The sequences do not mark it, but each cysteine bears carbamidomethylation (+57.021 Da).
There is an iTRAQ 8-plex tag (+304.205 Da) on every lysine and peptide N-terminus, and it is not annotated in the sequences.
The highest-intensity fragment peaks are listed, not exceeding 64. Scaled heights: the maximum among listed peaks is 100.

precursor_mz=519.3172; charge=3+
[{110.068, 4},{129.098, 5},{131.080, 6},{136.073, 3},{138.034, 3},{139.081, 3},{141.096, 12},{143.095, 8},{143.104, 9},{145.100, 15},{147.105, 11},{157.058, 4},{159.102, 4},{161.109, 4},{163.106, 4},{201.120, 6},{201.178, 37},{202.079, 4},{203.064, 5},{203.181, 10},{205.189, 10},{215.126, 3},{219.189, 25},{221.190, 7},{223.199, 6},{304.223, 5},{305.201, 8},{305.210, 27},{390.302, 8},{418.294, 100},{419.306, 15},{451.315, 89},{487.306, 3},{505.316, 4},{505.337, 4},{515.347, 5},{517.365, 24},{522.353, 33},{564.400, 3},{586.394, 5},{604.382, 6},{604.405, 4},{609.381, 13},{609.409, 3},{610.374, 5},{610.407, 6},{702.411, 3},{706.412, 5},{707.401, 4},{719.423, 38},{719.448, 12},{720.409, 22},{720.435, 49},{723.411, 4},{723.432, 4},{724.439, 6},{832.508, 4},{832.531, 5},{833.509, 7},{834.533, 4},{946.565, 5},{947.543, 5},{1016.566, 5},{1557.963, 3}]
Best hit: LVSDLNSAK via the M+1 peak
Certainty: fairly confident, 90%
Alternatives: none found
Modified residues: only the fixed ones; Formula: C54[13C]14H119N17[15N]2O21; Matched intensity: 48%; Bond coverage: 8 of 8; Observed mass: 1554.930 Da (M+1 peak); Order taken from the database: none
Interpreted peaks: {"y1+ +K": 451.315, "y2+ +A": 522.353, "y3+ +S": 609.381, "y3++": 305.201, "y4+ +N": 723.432, "b1+ +L": 418.294, "b2+ +V": 517.365, "b3+ +S": 604.405, "b4+ +D": 719.423, "b5+ +L": 832.508, "b6+ +N": 946.565, "y2-NH3+": 505.337, "y4-NH3+": 706.412, "b3-H2O+": 586.394, "b7-NH3+": 1016.566, "a1+": 390.302, "internal SD": 203.064, "y4+ 13C": 724.439, "b5+ 13C": 833.509}

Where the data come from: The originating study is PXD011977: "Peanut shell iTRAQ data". Derived from Arachis hypogaea. Conditions of this sample: run type: fraction series; material: shell; extract: high-pH reversed-phase peptide fraction; itraq channels: mixed treatment conditions. Protein cleavage by trypsin. Mass spectrometer: TripleTOF 5600.